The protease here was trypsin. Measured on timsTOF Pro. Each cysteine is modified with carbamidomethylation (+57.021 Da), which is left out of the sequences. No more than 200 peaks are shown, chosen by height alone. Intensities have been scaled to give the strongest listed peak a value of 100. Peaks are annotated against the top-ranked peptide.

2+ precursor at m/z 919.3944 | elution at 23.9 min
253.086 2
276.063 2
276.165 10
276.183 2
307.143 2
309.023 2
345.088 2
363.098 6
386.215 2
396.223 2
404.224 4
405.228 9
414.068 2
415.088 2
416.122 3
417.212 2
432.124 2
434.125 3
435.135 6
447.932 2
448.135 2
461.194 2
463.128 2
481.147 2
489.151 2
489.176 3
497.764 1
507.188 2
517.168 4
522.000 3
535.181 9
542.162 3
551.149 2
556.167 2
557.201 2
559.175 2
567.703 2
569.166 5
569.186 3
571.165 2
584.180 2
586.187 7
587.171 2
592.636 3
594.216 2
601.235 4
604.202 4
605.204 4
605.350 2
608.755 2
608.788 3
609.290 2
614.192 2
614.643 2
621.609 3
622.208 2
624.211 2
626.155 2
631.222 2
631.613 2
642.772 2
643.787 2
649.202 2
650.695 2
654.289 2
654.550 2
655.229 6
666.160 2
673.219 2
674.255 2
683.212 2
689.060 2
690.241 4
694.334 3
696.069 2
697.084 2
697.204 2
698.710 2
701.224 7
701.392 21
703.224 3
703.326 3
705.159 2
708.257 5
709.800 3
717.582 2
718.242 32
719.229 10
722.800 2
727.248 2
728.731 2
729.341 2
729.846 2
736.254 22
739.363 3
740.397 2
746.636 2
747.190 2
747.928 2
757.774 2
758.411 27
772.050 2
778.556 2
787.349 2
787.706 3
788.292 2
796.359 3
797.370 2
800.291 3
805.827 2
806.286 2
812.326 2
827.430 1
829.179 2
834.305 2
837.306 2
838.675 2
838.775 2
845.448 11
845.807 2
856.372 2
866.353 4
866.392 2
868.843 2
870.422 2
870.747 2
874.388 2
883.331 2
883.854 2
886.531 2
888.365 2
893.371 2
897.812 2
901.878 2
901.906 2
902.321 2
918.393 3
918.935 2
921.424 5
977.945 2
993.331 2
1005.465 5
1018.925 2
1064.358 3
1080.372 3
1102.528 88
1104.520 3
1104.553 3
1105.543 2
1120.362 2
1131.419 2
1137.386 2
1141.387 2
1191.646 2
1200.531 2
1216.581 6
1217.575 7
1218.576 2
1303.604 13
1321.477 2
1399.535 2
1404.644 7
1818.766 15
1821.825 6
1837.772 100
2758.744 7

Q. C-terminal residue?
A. R, arginine.

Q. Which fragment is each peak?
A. 276.165 -> y2 | 404.224 -> y3 | 701.392 -> y6 | 758.411 -> y7 | 845.448 -> y8 | 1005.465 -> y9 | 1102.528 -> y10 | 1216.581 -> y11 | 608.788 -> y11++ | 1303.604 -> y12 | 1404.644 -> y13 | 363.098 -> b3 | 434.125 -> b4 | 535.181 -> b5 | 622.208 -> b6 | 736.254 -> b7 | 993.331 -> b9 | 1080.372 -> b10 | 1137.386 -> b11 | 1321.477 -> b13 | 386.215 -> y3-H2O | 740.397 -> y7-H2O | 827.430 -> y8-H2O | 643.787 -> y12-NH3++ | 729.341 -> y14-H2O++ | 787.349 -> y15-NH3++ | 345.088 -> b3-H2O | 416.122 -> b4-H2O | 517.168 -> b5-H2O | 604.202 -> b6-H2O | 718.242 -> b7-H2O | 719.229 -> b7-NH3 | 1120.362 -> b11-NH3 | 507.188 -> a5 | 594.216 -> a6 | 708.257 -> a7 | 1837.772 -> precursor | 276.063 -> int CD | 609.290 -> y11++ iso1 | 729.846 -> y14-H2O++ iso1 | 1217.575 -> y11 iso1 | 1218.576 -> y11 iso2

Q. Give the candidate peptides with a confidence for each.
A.
- SCDATSNPCSGPSIQTR: 0.99

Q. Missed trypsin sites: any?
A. Zero missed sites.